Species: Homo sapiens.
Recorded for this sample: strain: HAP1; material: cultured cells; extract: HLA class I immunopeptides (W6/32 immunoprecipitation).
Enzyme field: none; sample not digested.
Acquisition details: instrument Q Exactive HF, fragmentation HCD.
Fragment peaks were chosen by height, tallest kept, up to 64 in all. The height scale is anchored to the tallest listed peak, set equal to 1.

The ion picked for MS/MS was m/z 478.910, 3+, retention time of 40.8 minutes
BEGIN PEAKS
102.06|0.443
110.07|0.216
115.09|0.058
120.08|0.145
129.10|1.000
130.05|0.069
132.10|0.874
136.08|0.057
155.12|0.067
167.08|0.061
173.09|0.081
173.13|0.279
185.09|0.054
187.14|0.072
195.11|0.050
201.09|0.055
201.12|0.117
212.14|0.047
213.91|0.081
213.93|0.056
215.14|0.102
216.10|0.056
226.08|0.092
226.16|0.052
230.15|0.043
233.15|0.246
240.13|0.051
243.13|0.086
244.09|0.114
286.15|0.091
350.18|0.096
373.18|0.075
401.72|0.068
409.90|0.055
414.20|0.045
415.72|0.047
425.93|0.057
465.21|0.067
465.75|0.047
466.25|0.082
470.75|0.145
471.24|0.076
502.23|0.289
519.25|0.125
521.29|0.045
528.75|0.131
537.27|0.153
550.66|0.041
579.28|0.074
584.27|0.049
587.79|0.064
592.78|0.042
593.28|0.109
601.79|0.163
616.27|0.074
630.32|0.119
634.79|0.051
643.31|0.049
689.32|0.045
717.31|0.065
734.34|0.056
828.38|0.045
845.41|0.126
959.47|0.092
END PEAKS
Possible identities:
- RESEKSLENETL (prob. 99%)
Modifications: none
Chemical formula: C58H99N17O25
Species: Homo sapiens
Residues whose order the peaks leave open: R1-E2, S6-L7
Annotation: {"y1": 132.10, "y2": 233.15, "b2": 286.15, "b3": 373.18, "b4": 502.23, "b5": 630.32, "b7^2": 415.72, "b8": 959.47, "b9^2": 537.27, "b10^2": 601.79, "y2-H2O": 215.14, "b6-H2O^2": 350.18, "b8-H2O^2": 471.24, "b9-NH3^2": 528.75, "b10-H2O^2": 592.78, "b10-NH3^2": 593.28, "b11-H2O^2": 643.31, "E immonium": 102.06}